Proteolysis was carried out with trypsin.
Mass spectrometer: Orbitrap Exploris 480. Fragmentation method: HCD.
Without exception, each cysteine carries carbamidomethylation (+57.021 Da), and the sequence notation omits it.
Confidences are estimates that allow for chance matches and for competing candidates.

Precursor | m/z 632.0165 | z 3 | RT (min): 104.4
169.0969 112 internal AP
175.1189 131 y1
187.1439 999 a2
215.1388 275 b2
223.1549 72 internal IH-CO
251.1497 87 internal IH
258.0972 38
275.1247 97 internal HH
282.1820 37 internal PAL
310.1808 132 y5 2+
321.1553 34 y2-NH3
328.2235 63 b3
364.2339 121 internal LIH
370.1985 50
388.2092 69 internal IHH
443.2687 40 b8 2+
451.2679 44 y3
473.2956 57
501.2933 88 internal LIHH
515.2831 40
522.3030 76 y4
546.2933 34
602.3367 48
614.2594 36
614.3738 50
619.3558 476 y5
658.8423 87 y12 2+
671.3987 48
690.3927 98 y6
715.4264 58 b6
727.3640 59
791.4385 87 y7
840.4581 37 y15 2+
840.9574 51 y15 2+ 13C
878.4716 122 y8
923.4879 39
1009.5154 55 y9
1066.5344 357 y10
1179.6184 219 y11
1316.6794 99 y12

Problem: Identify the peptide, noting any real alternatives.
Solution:
1) TILIHHIGMSTAPALYR | near certain, 99%

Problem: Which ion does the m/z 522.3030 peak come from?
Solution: m/z 522.3030 is y4: the last 4 residues (ALYR), charge 1+.